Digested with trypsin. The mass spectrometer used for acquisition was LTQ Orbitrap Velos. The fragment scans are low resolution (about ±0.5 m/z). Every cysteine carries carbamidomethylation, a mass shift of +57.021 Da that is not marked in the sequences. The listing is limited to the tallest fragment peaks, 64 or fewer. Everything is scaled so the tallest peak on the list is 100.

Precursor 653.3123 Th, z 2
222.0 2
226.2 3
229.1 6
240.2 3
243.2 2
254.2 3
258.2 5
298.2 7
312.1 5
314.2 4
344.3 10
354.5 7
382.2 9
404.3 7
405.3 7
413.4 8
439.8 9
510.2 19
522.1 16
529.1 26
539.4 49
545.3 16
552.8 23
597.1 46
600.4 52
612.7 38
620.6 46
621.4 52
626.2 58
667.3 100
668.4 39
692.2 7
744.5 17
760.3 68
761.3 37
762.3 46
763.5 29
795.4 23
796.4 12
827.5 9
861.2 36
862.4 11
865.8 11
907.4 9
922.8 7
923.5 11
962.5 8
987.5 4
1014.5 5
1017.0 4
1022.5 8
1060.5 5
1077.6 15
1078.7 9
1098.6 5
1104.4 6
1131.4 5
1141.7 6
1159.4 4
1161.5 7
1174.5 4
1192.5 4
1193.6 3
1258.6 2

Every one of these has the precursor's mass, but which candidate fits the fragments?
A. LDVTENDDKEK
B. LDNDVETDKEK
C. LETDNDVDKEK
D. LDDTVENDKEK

D, that is, LDDTVENDKEK. Matched b and y ions per candidate: 7 for A, 8 for B, 7 for C and 11 for D.

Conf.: very strong
Interpreted peaks: y3 +KEK = 404.3; y6 +END = 762.3; y7 +V = 861.2; y8 +T = 962.5; y9 +D = 1077.6; y9²⁺ = 539.4; y10 +D = 1192.5; y10²⁺ = 597.1; b2 +LD = 229.1; b3 +D = 344.3; b10 = 1159.4; y2-H2O = 258.2; y9-NH3 = 1060.5; y10-H2O = 1174.5; b10-H2O = 1141.7; a10 = 1131.4; y6 iso1 = 763.5; y7 iso1 = 862.4; y9 iso1 = 1078.7; y10 iso1 = 1193.6